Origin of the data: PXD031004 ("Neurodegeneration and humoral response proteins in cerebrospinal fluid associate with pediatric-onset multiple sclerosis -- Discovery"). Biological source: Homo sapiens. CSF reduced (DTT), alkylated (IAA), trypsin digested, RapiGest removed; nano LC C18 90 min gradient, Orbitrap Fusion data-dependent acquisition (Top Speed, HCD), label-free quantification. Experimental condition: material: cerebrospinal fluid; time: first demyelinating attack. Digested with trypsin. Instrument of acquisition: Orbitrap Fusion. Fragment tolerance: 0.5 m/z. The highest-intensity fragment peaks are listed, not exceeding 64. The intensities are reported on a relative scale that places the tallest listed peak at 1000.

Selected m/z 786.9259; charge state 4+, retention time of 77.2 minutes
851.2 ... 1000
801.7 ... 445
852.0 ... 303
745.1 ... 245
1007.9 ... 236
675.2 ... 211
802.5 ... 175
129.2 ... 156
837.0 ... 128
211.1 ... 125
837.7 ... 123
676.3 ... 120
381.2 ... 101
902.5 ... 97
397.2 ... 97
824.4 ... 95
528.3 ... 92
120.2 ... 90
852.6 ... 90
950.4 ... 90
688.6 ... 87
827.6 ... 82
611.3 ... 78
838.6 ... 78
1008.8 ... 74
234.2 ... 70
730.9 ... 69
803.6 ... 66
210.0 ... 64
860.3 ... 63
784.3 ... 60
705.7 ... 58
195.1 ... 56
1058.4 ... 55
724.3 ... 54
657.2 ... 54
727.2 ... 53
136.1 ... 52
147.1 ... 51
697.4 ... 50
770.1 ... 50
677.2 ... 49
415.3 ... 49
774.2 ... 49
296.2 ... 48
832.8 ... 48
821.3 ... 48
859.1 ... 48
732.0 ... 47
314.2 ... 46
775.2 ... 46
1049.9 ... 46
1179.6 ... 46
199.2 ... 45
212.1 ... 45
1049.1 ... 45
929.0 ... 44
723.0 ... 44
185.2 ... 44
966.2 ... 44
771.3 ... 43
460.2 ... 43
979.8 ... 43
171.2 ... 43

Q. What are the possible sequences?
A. TIVRFNRPFLMIIVPTDTQNIFFM(+15.99)SK (99%)

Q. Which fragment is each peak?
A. 851.2 -> b14²⁺, 801.7 -> b13²⁺, 745.1 -> b12²⁺, 1007.9 -> b17²⁺ or y17²⁺, 675.2 -> y5, 129.2 -> y1-H2O, 676.3 -> y5 13C, 381.2 -> y3, 902.5 -> y7, 824.4 -> b21³⁺, 528.3 -> y4, 120.2 -> Imm-F, 950.4 -> b16²⁺, 688.6 -> b11²⁺, 234.2 -> y2, 1058.4 -> b18²⁺, 657.2 -> y5-H2O, 147.1 -> y1, 296.2 -> b3-H2O, 314.2 -> b3, 723.0 -> y12²⁺, 771.3 -> y6-NH3

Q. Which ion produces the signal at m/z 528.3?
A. The signal at m/z 528.3 is annotated y4: the last 4 residues (FMSK), charge 1+.

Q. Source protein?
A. Alpha-1-antichymotrypsin (SERPINA3, P01011), residues 391 to 416.

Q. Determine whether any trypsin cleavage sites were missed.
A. 1, located after R4.

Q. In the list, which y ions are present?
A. y1, y2, y3, y4, y5, y7 and y12.